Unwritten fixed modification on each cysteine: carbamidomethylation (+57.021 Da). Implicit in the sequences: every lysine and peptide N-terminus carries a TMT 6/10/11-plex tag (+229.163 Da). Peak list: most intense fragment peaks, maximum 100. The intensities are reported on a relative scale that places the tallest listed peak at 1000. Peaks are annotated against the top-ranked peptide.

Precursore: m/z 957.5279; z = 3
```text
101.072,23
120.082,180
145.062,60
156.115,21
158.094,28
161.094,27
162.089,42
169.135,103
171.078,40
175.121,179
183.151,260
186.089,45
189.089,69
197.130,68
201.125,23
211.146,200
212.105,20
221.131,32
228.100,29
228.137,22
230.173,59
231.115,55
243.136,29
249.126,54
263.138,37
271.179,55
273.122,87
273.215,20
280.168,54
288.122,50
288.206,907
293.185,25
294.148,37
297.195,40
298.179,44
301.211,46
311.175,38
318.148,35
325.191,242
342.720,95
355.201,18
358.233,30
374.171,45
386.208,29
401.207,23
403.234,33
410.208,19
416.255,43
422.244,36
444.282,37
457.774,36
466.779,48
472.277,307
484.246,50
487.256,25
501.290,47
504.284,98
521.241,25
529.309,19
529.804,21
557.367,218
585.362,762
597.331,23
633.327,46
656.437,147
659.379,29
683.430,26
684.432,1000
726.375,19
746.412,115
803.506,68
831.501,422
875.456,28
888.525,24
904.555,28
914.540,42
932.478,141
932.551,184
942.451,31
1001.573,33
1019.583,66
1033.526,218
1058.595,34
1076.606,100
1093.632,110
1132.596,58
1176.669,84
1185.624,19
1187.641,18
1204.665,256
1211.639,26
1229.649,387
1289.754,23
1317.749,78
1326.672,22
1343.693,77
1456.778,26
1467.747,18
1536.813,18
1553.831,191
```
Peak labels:
- 175.121: y1
- 288.206: y2
- 403.234: y3
- 504.284: y4
- 633.327: y5
- 746.412: y6
- 875.456: y7
- 932.478: y8
- 1033.526: y9
- 1132.596: y10
- 1229.649: y11
- 1343.693: y12
- 1456.778: y13
- 1553.831: y14
- 301.211: b1
- 358.233: b2
- 472.277: b3
- 585.362: b4
- 684.432: b5
- 831.501: b6
- 932.551: b7
- 1019.583: b8
- 1076.606: b9
- 1204.665: b10
- 1317.749: b11
- 158.094: y1-NH3
- 271.179: y2-NH3
- 386.208: y3-NH3
- 487.256: y4-NH3
- 1211.639: y11-H2O
- 1326.672: y12-NH3
- 1536.813: y14-NH3
- 914.540: b7-H2O
- 1001.573: b8-H2O
- 1058.595: b9-H2O
- 1187.641: b10-NH3
- 273.215: a1
- 444.282: a3
- 557.367: a4
- 656.437: a5
- 803.506: a6
- 904.555: a7
- 1176.669: a10
- 1289.754: a11
- 145.062: internal SG
- 161.094: internal TS-CO
- 169.135: internal PV-CO
- 171.078: internal TS-H2O
- 183.151: internal LP-CO
- 186.089: internal GQ
- 189.089: internal TS
- 197.130: internal PV
- 201.125: internal VT
- 211.146: internal LP
- 212.105: internal NP
- 221.131: internal FT-CO
- 228.137: internal NL
- 231.115: internal FT-H2O
- 243.136: internal EL
- 249.126: internal FT
- 273.122: internal SGQ
- 280.168: internal PVT-H2O
- 288.122: internal TGE
- 298.179: internal PVT
- 311.175: internal NPV
- 325.191: internal PLN
- 355.201: internal PVTG
- 374.171: internal TSGQ
- 401.207: internal TGEL
- 422.244: internal PLNP
- 484.246: internal PVTGE
- 597.331: internal PVTGEL
- 101.072: imm Q
- 120.082: imm F
- 230.173: whole tag
Ranking:
* AGNLVFTSGQLPLNPVTGELETDIR [high, 99%]
Modifications: only the fixed ones | Elemental formula: C124[13C]4H209N32[15N]O41 | Calculated monoisotopic mass: 2869.5388 Da | Mass error: +8.0 ppm | Matched intensity: 91% | Bond coverage: 24 of 24 | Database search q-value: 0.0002 | Protein: Endoribonuclease L-PSP (Dhaf_1323, B8G261) | Location: 24-48 | Species: Desulfitobacterium hafniense | Neutral mass: 2869.562 Da | Order taken from the database: none

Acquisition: Source organism: Desulfitobacterium hafniense DCB-2. Recorded for this sample: strain: DCB-2; material: cells; extract: OFF-Gel peptide fraction; fraction: 01. The digesting enzyme was trypsin. The fragmentation method was HCD, and the measurements were made on Orbitrap Fusion Lumos.